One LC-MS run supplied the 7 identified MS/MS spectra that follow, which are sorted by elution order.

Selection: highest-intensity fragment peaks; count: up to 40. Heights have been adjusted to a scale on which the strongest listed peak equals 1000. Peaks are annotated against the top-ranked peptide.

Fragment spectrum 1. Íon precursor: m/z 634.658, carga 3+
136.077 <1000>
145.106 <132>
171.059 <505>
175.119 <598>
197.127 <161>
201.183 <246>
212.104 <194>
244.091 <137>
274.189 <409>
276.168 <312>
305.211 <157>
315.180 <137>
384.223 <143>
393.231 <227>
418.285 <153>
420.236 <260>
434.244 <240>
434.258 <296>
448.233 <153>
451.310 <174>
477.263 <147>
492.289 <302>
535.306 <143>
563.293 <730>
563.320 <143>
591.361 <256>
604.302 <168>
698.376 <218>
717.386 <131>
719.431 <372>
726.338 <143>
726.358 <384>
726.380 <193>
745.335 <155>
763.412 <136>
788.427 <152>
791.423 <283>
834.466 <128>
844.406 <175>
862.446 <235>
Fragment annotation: y1 +R = 175.12 | y2 +T = 276.17 | y7 = 745.34 | y8 +V = 844.41 | b1 +[+304.2054]-D = 420.24 | b4 +LEE = 791.42 | b5 +A = 862.45 | a4 = 763.41 | intact tag = 305.21
Rank 1: [+304.2054]-DLEEAPVVAGPEDTR
Certainty: high, 99%
Species: Felis catus; Residues the ladder does not order: L2-E4, P6-V7, A9-D13

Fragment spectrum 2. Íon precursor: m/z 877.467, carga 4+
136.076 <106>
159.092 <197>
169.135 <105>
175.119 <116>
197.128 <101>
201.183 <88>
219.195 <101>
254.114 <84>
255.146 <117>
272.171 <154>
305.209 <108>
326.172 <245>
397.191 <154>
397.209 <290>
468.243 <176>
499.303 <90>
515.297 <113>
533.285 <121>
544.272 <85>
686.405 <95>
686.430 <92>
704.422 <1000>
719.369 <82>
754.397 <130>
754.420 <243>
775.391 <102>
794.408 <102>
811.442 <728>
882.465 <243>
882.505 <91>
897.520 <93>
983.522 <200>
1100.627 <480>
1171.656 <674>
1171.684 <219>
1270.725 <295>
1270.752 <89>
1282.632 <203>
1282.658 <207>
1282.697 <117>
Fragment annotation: y1 +R = 175.12 | y2 +P = 272.17 | y5 +GGL = 499.30 | y8 +PGT = 754.42 | y9 +G = 811.44 | y10 +A = 882.47 | y11 +T = 983.52 | y16 = 1282.66 | b4 = 704.42 | b7(2+) +PVE = 515.30 | b8 +A = 1100.63 | b9 +A = 1171.66 | b10 +V = 1270.73 | y2-NH3 = 255.15 | y9-NH3 = 794.41 | y19-H2O(2+) = 754.40 | b3-H2O = 254.11 | b4-H2O = 686.41 | int. PV-CO = 169.14 | int. PV = 197.13 | int. PVE = 326.17 | int. PVEA = 397.21 | int. PVEAA = 468.24
Rank 1: [+42.0106]-AASK[+304.2054]PVEAAVVAAAAPSSGSGVGGGGATAGPGTGGLPR
Certainty: fairly high, 90%
Species: Felis catus; Residues the ladder does not order: A1-K4, P5-E7, V11-V22, G23-A27, P31-T33, G34-L36

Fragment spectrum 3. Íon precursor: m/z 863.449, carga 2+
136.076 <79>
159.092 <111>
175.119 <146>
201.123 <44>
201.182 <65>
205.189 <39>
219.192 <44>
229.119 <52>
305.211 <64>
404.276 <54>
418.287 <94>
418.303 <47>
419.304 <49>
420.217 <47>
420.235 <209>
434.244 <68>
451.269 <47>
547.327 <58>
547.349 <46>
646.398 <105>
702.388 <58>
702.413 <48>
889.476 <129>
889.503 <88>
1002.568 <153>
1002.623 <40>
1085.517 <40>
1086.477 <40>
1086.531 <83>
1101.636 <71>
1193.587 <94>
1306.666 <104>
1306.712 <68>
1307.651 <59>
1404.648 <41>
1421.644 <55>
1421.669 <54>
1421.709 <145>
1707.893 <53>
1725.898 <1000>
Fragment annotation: y1 +R = 175.12 | y3 +YL = 451.27 | y10 = 1193.59 | y11 +L = 1306.67 | b1 +[+304.2054]-D = 420.24 | y3-NH3 = 434.24 | b10-NH3 = 1421.67 | prec = 1725.90 | imm Y = 136.08 | intact tag = 305.21
Rank 1: [+304.2054]-DLGEEALNEYLR
Certainty: fairly high, 90%
Species: Felis catus; Residues the ladder does not order: G3-E9, Y10-L11

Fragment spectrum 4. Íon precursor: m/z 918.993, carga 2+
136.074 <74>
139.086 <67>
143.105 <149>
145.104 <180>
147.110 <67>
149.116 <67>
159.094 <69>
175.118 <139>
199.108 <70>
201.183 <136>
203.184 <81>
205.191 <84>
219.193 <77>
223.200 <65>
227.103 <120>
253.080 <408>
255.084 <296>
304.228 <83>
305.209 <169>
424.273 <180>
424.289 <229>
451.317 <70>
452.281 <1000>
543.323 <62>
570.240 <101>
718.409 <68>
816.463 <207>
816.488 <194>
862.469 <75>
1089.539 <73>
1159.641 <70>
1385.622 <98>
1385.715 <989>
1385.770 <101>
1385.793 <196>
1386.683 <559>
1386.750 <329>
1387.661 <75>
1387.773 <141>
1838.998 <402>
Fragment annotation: y1 +R = 175.12 | y7 = 816.49 | y12 = 1385.72 | b1 +[+304.2054]-F = 452.28 | a1 = 424.29 | int. PEVED = 570.24
Rank 1: [+304.2054]-FPEVEDVVMVNVR
Certainty: fairly high, 90%
Species: Felis catus; Residues the ladder does not order: P2-D6, V7-V12

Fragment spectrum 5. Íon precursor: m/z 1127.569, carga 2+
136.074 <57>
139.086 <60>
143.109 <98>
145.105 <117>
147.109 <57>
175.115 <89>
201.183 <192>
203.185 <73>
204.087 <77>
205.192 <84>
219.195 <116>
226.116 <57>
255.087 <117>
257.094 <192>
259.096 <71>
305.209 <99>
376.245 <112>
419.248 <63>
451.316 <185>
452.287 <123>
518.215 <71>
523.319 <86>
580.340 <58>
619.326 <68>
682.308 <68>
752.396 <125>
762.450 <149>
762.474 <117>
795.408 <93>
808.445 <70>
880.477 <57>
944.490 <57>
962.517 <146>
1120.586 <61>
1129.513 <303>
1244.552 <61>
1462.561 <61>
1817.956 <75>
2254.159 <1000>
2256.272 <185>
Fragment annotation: y1 +R = 175.12 | y8 = 808.45 | b1 +[+304.2054]-F = 452.29 | b2 +A = 523.32 | b3 +G = 580.34 | b5 +GD = 752.40 | y11-NH3 = 1120.59 | imm Y = 136.07
Rank 1: [+304.2054]-FAGGDYTTTVEAFISASGR
Certainty: fairly high, 90%
Species: Felis catus; Residues the ladder does not order: G4-D5, Y6-E11, A12-G18

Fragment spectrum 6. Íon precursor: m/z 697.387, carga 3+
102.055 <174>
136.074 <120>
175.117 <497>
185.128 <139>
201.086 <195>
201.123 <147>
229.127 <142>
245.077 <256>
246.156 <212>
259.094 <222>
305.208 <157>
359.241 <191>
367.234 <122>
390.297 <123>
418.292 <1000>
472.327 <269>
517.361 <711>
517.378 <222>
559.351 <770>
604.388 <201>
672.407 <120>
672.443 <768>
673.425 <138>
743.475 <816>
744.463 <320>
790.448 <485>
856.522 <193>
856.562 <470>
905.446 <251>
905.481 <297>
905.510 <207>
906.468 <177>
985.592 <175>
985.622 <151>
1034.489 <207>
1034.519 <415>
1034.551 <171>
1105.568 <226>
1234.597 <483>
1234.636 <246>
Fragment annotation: y1 +R = 175.12 | y2 +A = 246.16 | y3 +L = 359.24 | y4 +L = 472.33 | y5 +S = 559.35 | y6 +L = 672.44 | y7 +A = 743.48 | y8 +L = 856.56 | y9 +E = 985.59 | b1 +[+304.2054]-L = 418.29 | b2 +V = 517.36 | b3 +S = 604.39 | b5 +GE = 790.45 | b6 +D = 905.48 | b7 +E = 1034.52 | b8 +A = 1105.57 | b9 +E = 1234.60 | y2-NH3 = 229.13 | a1 = 390.30 | int. LA = 185.13 | int. EA = 201.09 | int. LS = 201.12 | int. ED = 245.08 | imm E = 102.06 | intact tag = 305.21
Rank 1: [+304.2054]-LVSGEDEAELALSLLAR
Certainty: high, 99%
Species: Felis catus; Residues the ladder does not order: G4-E5

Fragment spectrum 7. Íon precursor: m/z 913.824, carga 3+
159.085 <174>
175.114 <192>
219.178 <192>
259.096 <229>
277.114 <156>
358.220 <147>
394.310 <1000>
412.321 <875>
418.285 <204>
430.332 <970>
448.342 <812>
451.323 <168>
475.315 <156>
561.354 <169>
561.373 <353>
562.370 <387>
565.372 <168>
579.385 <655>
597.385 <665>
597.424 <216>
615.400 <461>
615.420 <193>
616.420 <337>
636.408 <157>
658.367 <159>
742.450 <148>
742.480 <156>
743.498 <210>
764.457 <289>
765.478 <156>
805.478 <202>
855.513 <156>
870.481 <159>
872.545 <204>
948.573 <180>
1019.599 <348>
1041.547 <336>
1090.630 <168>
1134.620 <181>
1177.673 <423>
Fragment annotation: y6 = 743.50 | y7 +E = 872.55 | y8 +F = 1019.60 | y9 +A = 1090.63 | y10 +S = 1177.67 | b2 +[+304.2054]-LF = 565.37 | b3 +A = 636.41 | b4 +Q = 764.46 | b6 +LA = 948.57 | y7-NH3 = 855.51
Rank 1: [+304.2054]-LFAQLAGEDAEISAFELQTILR
Certainty: fairly high, 90%
Species: Felis catus; Residues the ladder does not order: L1-F2, L5-A6, G7-I12, L17-R22

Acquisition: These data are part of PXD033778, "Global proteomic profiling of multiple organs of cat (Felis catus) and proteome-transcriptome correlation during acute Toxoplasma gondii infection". Taxonomy: Felis catus. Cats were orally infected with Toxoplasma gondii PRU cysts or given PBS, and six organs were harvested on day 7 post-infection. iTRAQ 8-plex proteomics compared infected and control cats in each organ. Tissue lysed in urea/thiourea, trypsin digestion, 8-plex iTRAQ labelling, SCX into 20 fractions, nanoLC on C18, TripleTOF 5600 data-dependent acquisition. Sample details: time: 7 days post-infection. Proteolytic enzyme: trypsin. The spectra were recorded on TripleTOF 5600.